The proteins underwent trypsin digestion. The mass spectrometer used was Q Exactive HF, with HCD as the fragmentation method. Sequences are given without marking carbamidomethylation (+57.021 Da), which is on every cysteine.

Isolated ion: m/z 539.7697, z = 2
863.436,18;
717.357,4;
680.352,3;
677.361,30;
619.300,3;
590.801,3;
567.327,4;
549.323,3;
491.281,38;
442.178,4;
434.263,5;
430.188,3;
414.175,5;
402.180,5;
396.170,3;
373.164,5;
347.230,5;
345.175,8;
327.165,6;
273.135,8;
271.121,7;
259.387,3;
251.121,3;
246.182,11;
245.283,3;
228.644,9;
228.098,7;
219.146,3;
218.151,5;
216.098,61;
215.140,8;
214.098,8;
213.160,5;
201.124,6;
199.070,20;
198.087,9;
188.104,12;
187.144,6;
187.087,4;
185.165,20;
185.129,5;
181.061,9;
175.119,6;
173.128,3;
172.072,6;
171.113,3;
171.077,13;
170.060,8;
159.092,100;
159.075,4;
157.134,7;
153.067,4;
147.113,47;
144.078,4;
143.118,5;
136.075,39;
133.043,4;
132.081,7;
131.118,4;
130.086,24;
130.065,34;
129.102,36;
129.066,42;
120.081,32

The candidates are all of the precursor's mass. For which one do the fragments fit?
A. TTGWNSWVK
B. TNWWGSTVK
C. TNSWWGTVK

TNWWGSTVK, candidate B. Matched b and y ion counts: 2 for A, 9 for B and 5 for C.

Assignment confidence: 99%
Marked peaks: {"y1-H2O": 129.102, "y1-NH3": 130.086, "y1": 147.113, "immonium W": 159.092, "internal-TV-CO": 173.128, "a2": 188.104, "b2-H2O": 198.087, "b2-NH3": 199.070, "internal-TV": 201.124, "b2": 216.098, "y2": 246.182, "internal-GSTV": 345.175, "y3": 347.230, "internal-WW": 373.164, "b3": 402.180, "internal-WWG": 430.188, "y4": 434.263, "y5": 491.281, "y6": 677.361, "y7": 863.436}